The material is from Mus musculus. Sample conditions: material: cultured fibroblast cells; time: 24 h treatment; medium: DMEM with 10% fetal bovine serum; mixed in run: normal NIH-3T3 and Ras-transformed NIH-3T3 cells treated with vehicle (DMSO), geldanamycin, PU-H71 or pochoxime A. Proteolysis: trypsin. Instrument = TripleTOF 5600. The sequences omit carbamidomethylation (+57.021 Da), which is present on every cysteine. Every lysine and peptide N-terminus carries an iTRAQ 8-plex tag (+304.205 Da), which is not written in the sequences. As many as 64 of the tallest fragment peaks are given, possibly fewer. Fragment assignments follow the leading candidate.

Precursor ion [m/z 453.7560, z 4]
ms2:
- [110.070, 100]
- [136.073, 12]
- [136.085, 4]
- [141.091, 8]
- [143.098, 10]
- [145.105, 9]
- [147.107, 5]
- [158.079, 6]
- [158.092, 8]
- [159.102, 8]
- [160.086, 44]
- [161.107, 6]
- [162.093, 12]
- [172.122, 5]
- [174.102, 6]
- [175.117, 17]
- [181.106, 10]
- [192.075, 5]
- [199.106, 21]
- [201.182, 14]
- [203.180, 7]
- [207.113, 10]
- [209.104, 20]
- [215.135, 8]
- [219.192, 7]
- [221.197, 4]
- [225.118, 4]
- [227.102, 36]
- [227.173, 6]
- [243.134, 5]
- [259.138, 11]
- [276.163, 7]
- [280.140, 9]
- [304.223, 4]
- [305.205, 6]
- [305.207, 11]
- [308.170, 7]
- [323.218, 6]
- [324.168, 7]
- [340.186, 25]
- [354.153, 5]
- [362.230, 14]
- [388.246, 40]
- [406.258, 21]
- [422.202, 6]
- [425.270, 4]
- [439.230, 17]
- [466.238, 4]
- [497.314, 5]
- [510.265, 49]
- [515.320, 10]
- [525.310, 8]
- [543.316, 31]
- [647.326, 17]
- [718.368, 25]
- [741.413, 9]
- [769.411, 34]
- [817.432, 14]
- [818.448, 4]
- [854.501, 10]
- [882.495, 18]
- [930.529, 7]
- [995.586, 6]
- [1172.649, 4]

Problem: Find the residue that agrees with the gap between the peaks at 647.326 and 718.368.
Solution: The distance between the peaks is 71.042, which fits the residue mass of alanine (A), 71.037.

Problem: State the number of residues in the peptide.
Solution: Residue count: 13.

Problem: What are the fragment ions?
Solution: 175.117 [y1] | 276.163 [y2] | 439.230 [y3] | 510.265 [y4] | 647.326 [y5] | 324.168 [y5++] | 718.368 [y6] | 817.432 [y7] | 930.529 [y8] | 1172.649 [y10] | 406.258 [b1] | 543.316 [b2] | 769.411 [b4] | 882.495 [b5] | 995.586 [b6] | 158.092 [y1-NH3] | 259.138 [y2-NH3] | 422.202 [y3-NH3] | 525.310 [b2-H2O] | 515.320 [a2] | 854.501 [a5] | 199.106 [PE-CO internal] | 209.104 [AH internal] | 227.102 [PE internal] | 227.173 [LL internal] | 243.134 [EL internal] | 280.140 [AHA internal] | 308.170 [VAH internal] | 340.186 [PEL internal] | 110.070 [H immonium] | 136.073 [Y immonium]

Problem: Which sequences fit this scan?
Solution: THPELLVAHAYTR
How sure: 0.99

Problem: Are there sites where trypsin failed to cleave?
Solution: Zero missed sites.